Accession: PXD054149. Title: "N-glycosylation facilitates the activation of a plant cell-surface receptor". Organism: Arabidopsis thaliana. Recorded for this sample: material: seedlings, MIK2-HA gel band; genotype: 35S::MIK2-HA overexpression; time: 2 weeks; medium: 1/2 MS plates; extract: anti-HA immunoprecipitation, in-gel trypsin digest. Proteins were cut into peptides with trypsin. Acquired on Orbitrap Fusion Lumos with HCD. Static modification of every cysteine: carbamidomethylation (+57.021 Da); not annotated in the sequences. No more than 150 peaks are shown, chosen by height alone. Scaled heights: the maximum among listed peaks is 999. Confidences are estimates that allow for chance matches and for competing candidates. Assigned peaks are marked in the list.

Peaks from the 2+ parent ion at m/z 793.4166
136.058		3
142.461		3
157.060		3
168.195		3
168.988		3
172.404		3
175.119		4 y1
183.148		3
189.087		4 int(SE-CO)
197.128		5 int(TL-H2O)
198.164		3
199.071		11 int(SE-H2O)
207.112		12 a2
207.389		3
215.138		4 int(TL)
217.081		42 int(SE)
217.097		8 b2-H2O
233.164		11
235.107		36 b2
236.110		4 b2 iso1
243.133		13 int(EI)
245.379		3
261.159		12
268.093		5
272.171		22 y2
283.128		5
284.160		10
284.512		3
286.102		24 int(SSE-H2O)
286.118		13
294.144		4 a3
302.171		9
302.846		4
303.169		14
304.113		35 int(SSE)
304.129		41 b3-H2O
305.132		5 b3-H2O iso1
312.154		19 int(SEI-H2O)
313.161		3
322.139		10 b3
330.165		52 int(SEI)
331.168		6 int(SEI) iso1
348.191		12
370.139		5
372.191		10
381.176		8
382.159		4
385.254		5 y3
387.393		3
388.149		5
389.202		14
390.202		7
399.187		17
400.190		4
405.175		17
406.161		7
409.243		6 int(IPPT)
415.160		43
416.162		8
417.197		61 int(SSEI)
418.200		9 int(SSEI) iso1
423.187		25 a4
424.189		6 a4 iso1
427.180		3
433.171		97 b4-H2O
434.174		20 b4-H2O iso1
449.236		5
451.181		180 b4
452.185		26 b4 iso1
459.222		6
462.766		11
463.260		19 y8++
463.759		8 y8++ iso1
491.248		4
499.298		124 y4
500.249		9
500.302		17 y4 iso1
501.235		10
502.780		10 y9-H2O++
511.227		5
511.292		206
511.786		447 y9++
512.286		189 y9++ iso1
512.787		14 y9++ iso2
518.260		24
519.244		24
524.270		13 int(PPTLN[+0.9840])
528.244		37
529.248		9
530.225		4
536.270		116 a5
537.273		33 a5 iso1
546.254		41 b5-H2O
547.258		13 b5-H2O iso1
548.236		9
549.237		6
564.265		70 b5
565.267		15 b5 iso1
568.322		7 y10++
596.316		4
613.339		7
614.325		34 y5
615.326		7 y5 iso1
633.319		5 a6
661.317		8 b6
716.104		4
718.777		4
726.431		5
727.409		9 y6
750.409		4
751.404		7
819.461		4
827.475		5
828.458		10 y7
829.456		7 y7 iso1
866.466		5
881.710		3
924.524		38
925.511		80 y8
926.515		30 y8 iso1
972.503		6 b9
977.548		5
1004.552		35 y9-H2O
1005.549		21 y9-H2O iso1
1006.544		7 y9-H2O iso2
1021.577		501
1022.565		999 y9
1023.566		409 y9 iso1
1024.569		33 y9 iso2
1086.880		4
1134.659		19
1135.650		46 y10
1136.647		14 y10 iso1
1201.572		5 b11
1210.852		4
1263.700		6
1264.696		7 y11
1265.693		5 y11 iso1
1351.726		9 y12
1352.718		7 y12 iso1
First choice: FSSEIPPTLN[+0.9840]NLPR [confident]
Chemical formula: C71H112N18O23
Theoretical neutral mass: 1584.8148 Da
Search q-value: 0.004
Stretches of unproven order: F1-S2